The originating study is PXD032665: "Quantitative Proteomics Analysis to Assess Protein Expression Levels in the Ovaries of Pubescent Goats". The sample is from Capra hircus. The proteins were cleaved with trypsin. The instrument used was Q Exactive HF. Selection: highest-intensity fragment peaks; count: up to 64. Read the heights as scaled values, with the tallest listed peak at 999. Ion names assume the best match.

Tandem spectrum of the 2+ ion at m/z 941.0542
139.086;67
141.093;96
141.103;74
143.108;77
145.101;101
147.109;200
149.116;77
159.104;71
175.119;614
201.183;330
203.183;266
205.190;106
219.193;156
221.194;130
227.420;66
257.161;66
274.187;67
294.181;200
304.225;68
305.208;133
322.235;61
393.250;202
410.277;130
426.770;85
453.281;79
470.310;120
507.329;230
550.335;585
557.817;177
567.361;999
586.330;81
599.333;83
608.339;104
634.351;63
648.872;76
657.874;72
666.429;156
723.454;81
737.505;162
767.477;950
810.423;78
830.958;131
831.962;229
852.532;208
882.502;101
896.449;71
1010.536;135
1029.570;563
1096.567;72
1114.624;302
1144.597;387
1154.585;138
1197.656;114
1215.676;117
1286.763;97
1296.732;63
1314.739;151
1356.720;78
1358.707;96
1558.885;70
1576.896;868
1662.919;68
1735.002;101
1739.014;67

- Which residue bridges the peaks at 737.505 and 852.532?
  The gap comes to 115.027. The residue that fits is aspartate (D), residue mass 115.027.

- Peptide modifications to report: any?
  Yes. To report: an iTRAQ 8-plex tag on the N-terminus and an iTRAQ 8-plex tag on K1.

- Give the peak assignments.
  [(175.119, "y1"), (274.187, "y2"), (470.310, "y4"), (567.361, "y5"), (666.429, "y6"), (767.477, "y7"), (882.502, "y8"), (1029.570, "y9"), (1144.597, "y10"), (737.505, "b1"), (852.532, "b2"), (1114.624, "b4"), (1215.676, "b5"), (608.339, "b5++"), (1314.739, "b6"), (657.874, "b6++"), (257.161, "y2-NH3"), (453.281, "y4-NH3"), (550.335, "y5-NH3"), (1197.656, "b5-H2O"), (599.333, "b5-H2O++"), (1296.732, "b6-H2O"), (648.872, "b6-H2O++"), (294.181, "internal VPP"), (393.250, "internal VPPV")]

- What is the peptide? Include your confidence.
  (itraq8)-K(itraq8)DFDTVPPVVR (confident)

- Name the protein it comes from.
  Complement C3 (C3, A0A452DX18), residues 1245 to 1255; it is shared, with other genes numbering 11.

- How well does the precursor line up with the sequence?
  Theory gives m/z 941.0563; the error is then -2.3 ppm.

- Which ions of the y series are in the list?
  y1, y2, y4, y5, y6, y7, y8, y9 and y10.